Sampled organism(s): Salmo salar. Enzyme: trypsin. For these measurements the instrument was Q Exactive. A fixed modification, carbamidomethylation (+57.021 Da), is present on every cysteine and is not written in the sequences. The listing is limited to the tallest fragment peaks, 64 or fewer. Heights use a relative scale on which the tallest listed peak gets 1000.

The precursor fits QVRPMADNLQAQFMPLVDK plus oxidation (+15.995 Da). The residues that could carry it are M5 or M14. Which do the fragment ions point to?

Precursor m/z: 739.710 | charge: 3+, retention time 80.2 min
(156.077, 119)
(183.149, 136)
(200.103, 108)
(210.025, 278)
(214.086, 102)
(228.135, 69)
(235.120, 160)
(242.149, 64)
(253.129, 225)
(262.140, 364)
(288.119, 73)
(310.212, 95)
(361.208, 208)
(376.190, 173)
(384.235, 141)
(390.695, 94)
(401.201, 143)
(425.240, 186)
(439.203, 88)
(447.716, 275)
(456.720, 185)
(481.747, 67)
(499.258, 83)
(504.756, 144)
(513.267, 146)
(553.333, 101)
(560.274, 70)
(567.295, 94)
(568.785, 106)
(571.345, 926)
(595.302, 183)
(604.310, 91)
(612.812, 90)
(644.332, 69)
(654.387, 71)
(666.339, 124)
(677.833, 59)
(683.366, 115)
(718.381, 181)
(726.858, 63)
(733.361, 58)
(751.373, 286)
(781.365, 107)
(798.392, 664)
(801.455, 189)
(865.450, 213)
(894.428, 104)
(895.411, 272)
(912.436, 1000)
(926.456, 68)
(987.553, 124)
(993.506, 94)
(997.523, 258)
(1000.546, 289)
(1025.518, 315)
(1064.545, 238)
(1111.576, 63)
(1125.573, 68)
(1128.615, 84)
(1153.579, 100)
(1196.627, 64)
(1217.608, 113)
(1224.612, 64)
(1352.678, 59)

The site of modification is M14; the peptide is QVRPMADNLQAQFM(+15.99)PLVDK. Ion evidence (b7 at 798.392, b8 at 912.436 and b9 at 1025.518) fits M14, not M5.

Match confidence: firm, 99%
Peak annotations: 200.10 is int(QA); 228.14 is b2; 242.15 is int(LQ); 262.14 is y2; 310.21 is int(PLV); 361.21 is y3; 384.24 is b3; 390.70 is b7-18^2; 425.24 is int(PLVD); 447.72 is b8-18^2; 456.72 is b8^2; 504.76 is b9-17^2; 513.27 is b9^2; 553.33 is y5-18; 568.79 is b10-17^2; 571.35 is y5; 595.30 is b5-17; 612.81 is b11^2; 654.39 is y6-64; 666.34 is b6-17; 683.37 is b6; 718.38 is y6; 781.37 is b7-17; 798.39 is b7; 801.46 is y7-64; 865.45 is y7; 894.43 is b8-18; 895.41 is b8-17; 912.44 is b8; 993.51 is y8; 997.52 is a9; 1000.55 is y9-64; 1025.52 is b9; 1064.55 is y9; 1153.58 is b10; 1196.63 is a11; 1224.61 is b11; 1352.68 is b12